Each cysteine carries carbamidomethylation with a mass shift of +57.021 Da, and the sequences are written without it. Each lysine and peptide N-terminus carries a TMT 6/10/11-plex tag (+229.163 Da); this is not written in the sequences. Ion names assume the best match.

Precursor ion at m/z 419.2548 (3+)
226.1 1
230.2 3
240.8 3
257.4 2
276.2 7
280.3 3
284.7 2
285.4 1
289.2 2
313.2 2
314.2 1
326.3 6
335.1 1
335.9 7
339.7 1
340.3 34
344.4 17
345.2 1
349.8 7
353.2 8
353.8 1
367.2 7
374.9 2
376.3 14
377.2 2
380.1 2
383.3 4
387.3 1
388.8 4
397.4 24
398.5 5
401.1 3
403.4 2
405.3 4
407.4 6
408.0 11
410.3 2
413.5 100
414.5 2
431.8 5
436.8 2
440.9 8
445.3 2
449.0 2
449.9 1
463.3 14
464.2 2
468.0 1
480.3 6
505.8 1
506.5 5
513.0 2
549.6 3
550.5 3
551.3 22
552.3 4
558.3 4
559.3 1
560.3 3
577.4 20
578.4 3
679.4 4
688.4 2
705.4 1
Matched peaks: 376.3 is y(1) +K; 463.3 is y(2) +S; 577.4 is y(3) +N; 353.2 is y(4)++ +Q; 367.2 is b(1) +H; 480.3 is b(2) +L; 551.3 is b(3) +A; 679.4 is b(4) +Q; 340.3 is b(4)++; 397.4 is b(5)++ +N; 560.3 is y(3)-NH3; 344.4 is y(4)-H2O++; 413.5 is p-H2O+++; 377.2 is y(1) 13C; 464.2 is y(2) 13C; 552.3 is b(3) 13C; 578.4 is y(3) 13C
Sequences that fit: {"HLAQNSK": "very high, 99%"}
Modified residues: only the fixed ones
Formula: C49[13C]8H96N14[15N]2O15
Mass error: -1.9 ppm
Intensity explained: 66%
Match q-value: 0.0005
Source protein: Pipecolic acid and sarcosine oxidase (Pipox, F7EUG0)
Taxon: Rattus norvegicus
Stretches of unproven order: none

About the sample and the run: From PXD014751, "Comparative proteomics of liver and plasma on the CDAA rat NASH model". Sample: Rattus norvegicus. Sample details: strain: Han Wistar (RjHan:WI); time: 12 weeks on diet; diet: CDAA and CSAA animals mixed in one TMT plex. The protein sample was treated with trypsin for digestion. Acquisition details: instrument Orbitrap Fusion Lumos, fragmentation CID. Expect fragment mass errors of up to 0.5 m/z.